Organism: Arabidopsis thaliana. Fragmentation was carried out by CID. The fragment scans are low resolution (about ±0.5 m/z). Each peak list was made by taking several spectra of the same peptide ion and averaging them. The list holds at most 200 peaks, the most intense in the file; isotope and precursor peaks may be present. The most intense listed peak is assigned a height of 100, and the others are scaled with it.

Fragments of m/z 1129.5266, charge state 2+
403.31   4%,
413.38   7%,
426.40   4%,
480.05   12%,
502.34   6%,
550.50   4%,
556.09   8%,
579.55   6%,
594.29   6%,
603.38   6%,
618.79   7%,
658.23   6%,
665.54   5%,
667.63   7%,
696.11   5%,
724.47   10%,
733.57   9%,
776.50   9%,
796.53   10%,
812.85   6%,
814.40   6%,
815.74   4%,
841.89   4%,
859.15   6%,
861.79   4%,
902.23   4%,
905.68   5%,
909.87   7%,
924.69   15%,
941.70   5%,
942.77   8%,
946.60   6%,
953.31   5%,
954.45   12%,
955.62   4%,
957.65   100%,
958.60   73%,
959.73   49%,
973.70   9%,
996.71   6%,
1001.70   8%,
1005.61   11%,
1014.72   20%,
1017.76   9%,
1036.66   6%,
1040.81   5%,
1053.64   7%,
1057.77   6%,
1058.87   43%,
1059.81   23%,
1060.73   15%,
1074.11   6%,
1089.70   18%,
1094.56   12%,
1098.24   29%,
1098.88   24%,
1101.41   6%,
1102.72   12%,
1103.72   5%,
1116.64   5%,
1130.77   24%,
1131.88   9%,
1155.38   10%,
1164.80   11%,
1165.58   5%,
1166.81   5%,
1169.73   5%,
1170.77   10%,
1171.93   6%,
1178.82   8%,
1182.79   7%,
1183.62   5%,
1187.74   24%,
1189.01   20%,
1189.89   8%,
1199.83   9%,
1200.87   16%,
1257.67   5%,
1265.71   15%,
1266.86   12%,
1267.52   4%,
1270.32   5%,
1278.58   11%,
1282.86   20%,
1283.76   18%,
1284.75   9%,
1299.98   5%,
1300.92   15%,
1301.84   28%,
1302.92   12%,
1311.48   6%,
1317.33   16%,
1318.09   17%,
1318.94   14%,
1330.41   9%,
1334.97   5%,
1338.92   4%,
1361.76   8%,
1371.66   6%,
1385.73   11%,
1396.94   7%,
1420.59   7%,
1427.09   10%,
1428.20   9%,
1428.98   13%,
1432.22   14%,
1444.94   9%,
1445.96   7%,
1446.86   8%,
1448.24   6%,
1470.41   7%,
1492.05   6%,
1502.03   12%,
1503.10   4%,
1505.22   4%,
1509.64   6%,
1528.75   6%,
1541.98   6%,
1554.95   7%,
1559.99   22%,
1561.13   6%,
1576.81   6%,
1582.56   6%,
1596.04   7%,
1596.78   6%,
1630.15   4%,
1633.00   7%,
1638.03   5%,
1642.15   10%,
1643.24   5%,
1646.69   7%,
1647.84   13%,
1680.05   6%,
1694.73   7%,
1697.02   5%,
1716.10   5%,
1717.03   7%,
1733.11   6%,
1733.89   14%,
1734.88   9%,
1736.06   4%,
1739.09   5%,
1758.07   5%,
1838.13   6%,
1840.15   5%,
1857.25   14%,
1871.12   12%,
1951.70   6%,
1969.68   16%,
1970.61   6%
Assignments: y8 (957.65); y9 +T (1058.87); y10 +E (1187.74); y12 +QE (1444.94); y13 +N[Deamidated] (1559.99); y15 +SS (1733.89); b8 (942.77); b10 +EE (1200.87); b11 +T (1301.84); y9-H2O (1040.81); y10-H2O (1169.73); y10-NH3 (1170.77); y13-H2O (1541.98); y15-H2O (1716.10); y15-NH3 (1717.03); b7-H2O (796.53); b8-H2O (924.69); b9-H2O (1053.64); b10-H2O (1182.79); b14-H2O (1638.03); b15-H2O (1739.09); b16-H2O (1838.13); y8 13C (958.60); y9 13C (1059.81); y10-NH3 13C (1171.93); b11 13C (1302.92); y12 13C (1445.96); y13 13C (1561.13); y15 13C (1734.88)
Putative peptide: FTYISSN[Deamidated]QEETPQETVIDR
Probability correct: 45%
Runners-up: FTYISSNQ[Deamidated]EETPQETVIDR (30%); FTYISSNQEETPQ[Deamidated]ETVIDR (25%)
From protein: MICOS complex subunit MIC60, mitochondrial (MIC60, Q9ASV5)
Protein positions: 173-191
Organism: Arabidopsis thaliana